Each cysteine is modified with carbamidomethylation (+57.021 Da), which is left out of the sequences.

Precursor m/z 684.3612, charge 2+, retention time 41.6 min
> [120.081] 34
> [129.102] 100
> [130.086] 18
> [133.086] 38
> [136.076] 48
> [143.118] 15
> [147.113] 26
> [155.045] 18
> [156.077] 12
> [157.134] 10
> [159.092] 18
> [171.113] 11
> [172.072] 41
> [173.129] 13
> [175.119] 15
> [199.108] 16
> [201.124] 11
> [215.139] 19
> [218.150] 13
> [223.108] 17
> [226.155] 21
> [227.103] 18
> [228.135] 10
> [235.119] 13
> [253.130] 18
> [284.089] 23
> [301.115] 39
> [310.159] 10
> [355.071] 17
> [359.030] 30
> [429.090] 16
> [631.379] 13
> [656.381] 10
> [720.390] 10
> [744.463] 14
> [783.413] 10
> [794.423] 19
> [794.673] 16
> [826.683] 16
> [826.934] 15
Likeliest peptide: TAEANHLTAVAAAK
How sure: moderate
Precursor neutral mass: 1366.708 Da
Annotated peaks:
> [120.081] 34 = unknown
> [129.102] 100 = y1-H2O
> [130.086] 18 = y1-NH3
> [133.086] 38 = unknown
> [136.076] 48 = unknown
> [143.118] 15 = unknown
> [147.113] 26 = y1
> [155.045] 18 = unknown
> [156.077] 12 = unknown
> [157.134] 10 = unknown
> [159.092] 18 = unknown
> [171.113] 11 = unknown
> [172.072] 41 = unknown
> [173.129] 13 = unknown
> [175.119] 15 = unknown
> [199.108] 16 = unknown
> [201.124] 11 = y2-NH3
> [215.139] 19 = unknown
> [218.150] 13 = y2
> [223.108] 17 = unknown
> [226.155] 21 = unknown
> [227.103] 18 = unknown
> [228.135] 10 = unknown
> [235.119] 13 = unknown
> [253.130] 18 = unknown
> [284.089] 23 = unknown
> [301.115] 39 = unknown
> [310.159] 10 = unknown
> [355.071] 17 = unknown
> [359.030] 30 = unknown
> [429.090] 16 = unknown
> [631.379] 13 = y7
> [656.381] 10 = unknown
> [720.390] 10 = unknown
> [744.463] 14 = y8
> [783.413] 10 = unknown
> [794.423] 19 = unknown
> [794.673] 16 = unknown
> [826.683] 16 = unknown
> [826.934] 15 = unknown

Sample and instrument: In terms of species, the sample is from Drosophila melanogaster. TurboID proximity labeling in Drosophila ovaries was used to map the proximal proteome of the piRNA biogenesis endoribonuclease Zucchini (Zuc). Biotinylated peptides from ovaries expressing Zuc-TurboID were compared with a control TurboID construct, here a nuclear export signal (NES) TurboID. Experimental condition: material: ovary; genotype: transgenic Zucchini-TurboID; treatment: bait: Zucchini-TurboID; extract: streptavidin-enriched biotinylated peptides. The peptides result from digestion with trypsin. For these measurements the instrument was Orbitrap Eclipse and fragmentation was done by HCD.